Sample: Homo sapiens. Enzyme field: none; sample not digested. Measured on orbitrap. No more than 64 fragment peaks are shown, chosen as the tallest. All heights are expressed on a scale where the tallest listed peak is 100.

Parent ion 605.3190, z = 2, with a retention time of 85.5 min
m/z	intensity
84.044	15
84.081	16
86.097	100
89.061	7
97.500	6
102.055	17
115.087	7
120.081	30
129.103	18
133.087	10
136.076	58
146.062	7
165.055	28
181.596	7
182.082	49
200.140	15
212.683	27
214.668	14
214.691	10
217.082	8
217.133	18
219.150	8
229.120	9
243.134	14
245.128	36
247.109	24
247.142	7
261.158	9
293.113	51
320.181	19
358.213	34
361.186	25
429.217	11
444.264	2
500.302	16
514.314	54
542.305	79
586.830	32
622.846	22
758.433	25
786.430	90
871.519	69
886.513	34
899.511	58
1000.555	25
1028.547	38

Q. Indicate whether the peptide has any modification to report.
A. No, there is none to report.

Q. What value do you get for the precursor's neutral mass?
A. Multiplying (m/z − 1.00728) by 2 gives a neutral mass of 1208.623 Da.

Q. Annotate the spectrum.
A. 84.04 [immonium E-H2O]; 86.10 [immonium L/I]; 102.06 [immonium E]; 120.08 [immonium F]; 136.08 [immonium Y]; 182.08 [y1+]; 217.13 [int(PF-CO)]; 243.13 [int(LE)]; 245.13 [int(PF)]; 261.16 [int(FL)]; 293.11 [y2-H2O+]; 320.18 [b6++]; 358.21 [int(IPF)]; 429.22 [b4+]; 514.31 [a5+]; 542.31 [b5+]; 758.43 [a7+]; 786.43 [b7+]; 871.52 [a8+]; 899.51 [b8+]; 1000.56 [a9+]; 1028.55 [b9+]

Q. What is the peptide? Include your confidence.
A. RSQGIPFLEY
Est. probability: 0.99
Other candidates: none in contention

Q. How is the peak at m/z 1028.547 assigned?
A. The ion at m/z 1028.547 is b9+, corresponding to the first 9 residues (RSQGIPFLE), charge 1+.

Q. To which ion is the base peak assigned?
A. m/z 86.097 is identified as immonium L/I, representing the immonium ion of leucine or isoleucine.

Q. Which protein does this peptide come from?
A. Plexin-D1 (PLXND1, Q9Y4D7), residues 1342 to 1351.